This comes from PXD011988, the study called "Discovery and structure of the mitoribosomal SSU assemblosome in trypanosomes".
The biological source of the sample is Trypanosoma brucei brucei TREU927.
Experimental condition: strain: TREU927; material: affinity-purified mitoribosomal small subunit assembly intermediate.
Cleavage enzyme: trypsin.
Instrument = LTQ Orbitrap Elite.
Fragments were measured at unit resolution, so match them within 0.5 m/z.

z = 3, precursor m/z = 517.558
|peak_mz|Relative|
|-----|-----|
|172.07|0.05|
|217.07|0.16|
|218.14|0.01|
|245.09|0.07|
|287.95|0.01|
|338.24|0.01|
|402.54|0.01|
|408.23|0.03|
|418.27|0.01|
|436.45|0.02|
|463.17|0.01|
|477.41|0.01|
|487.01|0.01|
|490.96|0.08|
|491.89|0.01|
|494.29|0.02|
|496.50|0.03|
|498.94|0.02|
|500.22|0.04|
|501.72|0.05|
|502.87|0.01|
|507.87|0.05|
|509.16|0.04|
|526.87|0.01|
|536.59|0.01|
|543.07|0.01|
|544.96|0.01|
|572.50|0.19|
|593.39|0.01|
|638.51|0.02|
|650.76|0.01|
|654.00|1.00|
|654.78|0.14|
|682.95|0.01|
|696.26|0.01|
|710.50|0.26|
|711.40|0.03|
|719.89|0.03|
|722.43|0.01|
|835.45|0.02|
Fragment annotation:
| m/z | ion |
|---|---|
| 490.96 | y7^2 |
| 572.50 | y8^2 |
| 654.00 | y9^2 |
| 436.45 | y9^3 |
| 710.50 | y10^2 |
| 245.09 | b2 |
| 408.23 | b3 |
| 217.07 | a2 |
Putative IDs:
#1 MLYYC(+57.02)MDVHYR (prob. 99%)
Share of listed intensity explained: 70%
Bonds covered: 4 of 10
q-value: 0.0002
Protein: G domain-containing protein (Tb09.211.3900, Q38DB9)
Species: Trypanosoma brucei
Precursor neutral mass: 1549.652 Da
Residues whose order the peaks leave open: C5-R11